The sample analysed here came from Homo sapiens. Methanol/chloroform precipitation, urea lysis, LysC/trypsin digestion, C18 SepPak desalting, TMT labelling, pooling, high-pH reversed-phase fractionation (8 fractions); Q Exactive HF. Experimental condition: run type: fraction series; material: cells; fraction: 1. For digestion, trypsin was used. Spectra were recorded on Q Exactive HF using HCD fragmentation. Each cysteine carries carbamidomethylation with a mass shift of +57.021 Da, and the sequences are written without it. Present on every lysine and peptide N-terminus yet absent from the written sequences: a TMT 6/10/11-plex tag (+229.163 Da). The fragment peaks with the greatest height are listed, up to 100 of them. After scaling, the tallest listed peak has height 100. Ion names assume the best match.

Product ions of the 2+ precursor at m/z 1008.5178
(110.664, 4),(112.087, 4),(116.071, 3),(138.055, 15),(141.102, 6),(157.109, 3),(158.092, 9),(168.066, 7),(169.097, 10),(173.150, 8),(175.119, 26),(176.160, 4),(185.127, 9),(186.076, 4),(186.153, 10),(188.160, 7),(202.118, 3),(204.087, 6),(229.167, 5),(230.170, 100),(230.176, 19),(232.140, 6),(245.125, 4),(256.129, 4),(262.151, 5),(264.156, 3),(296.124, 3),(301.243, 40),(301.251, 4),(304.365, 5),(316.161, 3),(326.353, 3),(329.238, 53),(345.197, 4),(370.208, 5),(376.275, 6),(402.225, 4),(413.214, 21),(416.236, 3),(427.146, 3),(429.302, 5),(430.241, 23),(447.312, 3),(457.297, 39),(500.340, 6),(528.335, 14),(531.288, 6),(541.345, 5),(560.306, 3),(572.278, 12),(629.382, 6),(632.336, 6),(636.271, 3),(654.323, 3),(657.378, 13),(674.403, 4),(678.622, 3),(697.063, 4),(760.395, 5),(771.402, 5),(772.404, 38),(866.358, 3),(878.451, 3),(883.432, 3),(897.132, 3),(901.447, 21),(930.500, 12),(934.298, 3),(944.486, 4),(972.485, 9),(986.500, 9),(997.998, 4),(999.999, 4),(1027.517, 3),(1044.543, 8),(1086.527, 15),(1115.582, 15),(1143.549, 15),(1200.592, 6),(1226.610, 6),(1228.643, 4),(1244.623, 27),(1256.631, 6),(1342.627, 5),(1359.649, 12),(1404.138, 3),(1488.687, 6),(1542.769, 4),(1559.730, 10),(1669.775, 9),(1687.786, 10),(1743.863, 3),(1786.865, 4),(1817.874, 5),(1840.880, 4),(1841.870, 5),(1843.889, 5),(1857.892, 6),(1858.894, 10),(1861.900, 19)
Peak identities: 175.119 y1, 262.151 y2, 430.241 y4, 531.288 y5, 632.336 y6, 760.395 y7, 930.500 y9, 1044.543 y10, 1115.582 y11, 1244.623 y12, 1359.649 y13, 1488.687 y14, 1559.730 y15, 1687.786 y16, 329.238 b1, 457.297 b2, 528.335 b3, 657.378 b4, 772.404 b5, 901.447 b6, 972.485 b7, 1086.527 b8, 1143.549 b9, 1256.631 b10, 157.109 y1-H2O, 158.092 y1-NH3, 245.125 y2-NH3, 316.161 y3-NH3, 413.214 y4-NH3, 1027.517 y10-NH3, 1226.610 y12-H2O, 1342.627 y13-NH3, 1669.775 y16-H2O, 883.432 b6-H2O, 301.243 a1, 429.302 a2, 500.340 a3, 629.382 a4, 944.486 a7, 1228.643 a10, 999.999 precursor-NH3^2+, 141.102 int(PA-CO), 169.097 int(PA), 256.129 int(PAS), 112.087 imm R-NH3, 230.170 cleaved tag
Candidate peptides:
1. VQAEDEANGLQTTPASR: high, 99%
Modifications: only the fixed ones; Elemental formula: C80[13C]4H139N24[15N]O32; Calculated mass: 2015.0123 Da; Precursor mass error: +4.4 ppm; Explained intensity: 69%; Cleavages seen: 15 of 16; Species: Homo sapiens; Precursor neutral mass: 2015.021 Da